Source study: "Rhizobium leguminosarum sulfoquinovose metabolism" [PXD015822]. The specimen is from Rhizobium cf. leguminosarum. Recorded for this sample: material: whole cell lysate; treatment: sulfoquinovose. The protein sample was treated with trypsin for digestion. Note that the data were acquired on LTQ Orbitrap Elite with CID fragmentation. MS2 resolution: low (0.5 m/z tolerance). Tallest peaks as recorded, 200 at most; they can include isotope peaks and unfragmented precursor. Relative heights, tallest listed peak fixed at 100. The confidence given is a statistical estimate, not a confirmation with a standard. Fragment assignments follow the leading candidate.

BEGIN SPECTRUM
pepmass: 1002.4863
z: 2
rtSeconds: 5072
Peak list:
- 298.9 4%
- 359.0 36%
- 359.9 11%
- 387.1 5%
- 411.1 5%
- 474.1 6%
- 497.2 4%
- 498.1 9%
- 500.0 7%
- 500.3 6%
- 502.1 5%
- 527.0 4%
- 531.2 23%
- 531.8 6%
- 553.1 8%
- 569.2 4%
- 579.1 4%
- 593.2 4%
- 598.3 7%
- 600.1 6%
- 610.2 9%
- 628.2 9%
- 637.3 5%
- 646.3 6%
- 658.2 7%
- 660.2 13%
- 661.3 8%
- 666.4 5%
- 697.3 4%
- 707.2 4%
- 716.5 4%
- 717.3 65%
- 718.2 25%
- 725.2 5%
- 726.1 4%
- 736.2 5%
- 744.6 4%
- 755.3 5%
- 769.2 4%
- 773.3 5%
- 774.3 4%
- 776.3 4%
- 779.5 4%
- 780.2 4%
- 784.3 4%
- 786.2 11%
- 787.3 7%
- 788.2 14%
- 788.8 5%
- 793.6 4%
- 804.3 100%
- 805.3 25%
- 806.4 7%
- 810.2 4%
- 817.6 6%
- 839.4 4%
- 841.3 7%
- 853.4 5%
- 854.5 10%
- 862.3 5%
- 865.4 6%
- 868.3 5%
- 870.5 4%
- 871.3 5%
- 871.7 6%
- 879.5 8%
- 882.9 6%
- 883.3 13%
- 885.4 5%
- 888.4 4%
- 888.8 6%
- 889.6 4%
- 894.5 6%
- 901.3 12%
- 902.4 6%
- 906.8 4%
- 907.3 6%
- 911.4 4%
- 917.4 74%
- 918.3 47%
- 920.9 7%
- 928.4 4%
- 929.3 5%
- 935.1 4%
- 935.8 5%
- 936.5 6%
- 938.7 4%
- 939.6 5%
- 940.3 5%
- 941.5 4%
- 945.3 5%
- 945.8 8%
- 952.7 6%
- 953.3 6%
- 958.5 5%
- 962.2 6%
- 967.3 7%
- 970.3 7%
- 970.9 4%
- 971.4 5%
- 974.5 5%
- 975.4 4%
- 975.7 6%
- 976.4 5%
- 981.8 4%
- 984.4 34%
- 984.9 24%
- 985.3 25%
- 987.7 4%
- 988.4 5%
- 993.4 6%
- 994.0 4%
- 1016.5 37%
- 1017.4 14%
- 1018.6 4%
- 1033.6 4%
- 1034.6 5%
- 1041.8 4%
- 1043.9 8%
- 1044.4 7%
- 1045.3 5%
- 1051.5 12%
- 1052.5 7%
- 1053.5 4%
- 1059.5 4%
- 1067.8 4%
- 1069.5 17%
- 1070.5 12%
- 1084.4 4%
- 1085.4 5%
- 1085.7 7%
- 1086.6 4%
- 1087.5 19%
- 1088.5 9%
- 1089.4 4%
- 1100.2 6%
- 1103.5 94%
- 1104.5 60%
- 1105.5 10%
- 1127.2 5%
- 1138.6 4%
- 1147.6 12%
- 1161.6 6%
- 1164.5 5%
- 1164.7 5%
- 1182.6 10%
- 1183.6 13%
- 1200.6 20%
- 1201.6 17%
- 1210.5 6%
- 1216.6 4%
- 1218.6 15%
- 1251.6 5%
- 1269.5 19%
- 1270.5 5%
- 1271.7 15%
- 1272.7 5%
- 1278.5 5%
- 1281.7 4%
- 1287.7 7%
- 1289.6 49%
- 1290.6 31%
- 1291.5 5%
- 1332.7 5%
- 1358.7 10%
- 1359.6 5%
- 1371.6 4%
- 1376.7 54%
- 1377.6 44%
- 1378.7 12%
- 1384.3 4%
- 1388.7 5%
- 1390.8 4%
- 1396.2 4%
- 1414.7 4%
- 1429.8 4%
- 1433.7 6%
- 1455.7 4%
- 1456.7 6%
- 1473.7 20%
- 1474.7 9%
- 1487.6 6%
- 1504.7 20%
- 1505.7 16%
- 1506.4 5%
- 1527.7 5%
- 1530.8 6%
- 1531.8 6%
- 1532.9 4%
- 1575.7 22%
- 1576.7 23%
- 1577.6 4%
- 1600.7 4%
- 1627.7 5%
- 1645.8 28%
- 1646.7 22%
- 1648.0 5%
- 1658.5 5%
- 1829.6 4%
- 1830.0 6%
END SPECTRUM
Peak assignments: 359.0 y3 +PSR | 474.1 y4 +D | 531.2 y5 +G | 660.2 y6 +E | 717.3 y7 +G | 804.3 y8 +S | 917.4 y9 +L | 1016.5 y10 +V | 1103.5 y11 +S | 1289.6 y12 +W | 1376.7 y13 +S | 1504.7 y14 +Q | 1575.7 y15 +A | 788.2 y15++ | 500.3 b5 | 628.2 b6 +Q | 901.3 b8 +SW | 988.4 b9 +S | 1087.5 b10 +V | 1200.6 b11 +L | 1287.7 b12 +S | 1473.7 b14 +GE | 1530.8 b15 +G | 1645.8 b16 +D | 786.2 y8-H2O | 610.2 b6-H2O | 697.3 b7-H2O | 883.3 b8-H2O | 1069.5 b10-H2O | 1182.6 b11-H2O | 1183.6 b11-NH3 | 1269.5 b12-H2O | 1455.7 b14-H2O | 1456.7 b14-NH3 | 359.9 y3 iso1 | 718.2 y7 iso1 | 805.3 y8 iso1 | 902.4 b8 iso1 | 918.3 y9 iso1 | 1017.4 y10 iso1 | 1070.5 b10-H2O iso1 | 1088.5 b10 iso1 | 1104.5 y11 iso1 | 1201.6 b11 iso1 | 1290.6 y12 iso1 | 1377.6 y13 iso1 | 1474.7 b14 iso1 | 1505.7 y14 iso1 | 1531.8 b15 iso1 | 1576.7 y15 iso1 | 1646.7 b16 iso1
Candidate: IDSIAQSWSVLSGEGDPSR - 99%
Elemental formula: C85H134N24O32
Theoretical neutral mass: 2002.9596 Da
Precursor mass error: -0.8 ppm
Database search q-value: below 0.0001
From protein: Protein ndvB (HLI17_05600, A0A7Y2R1U2)
Residues: 2621-2639
Observed mass: 2002.958 Da
Order not shown by the fragments: I1-I4, P17-R19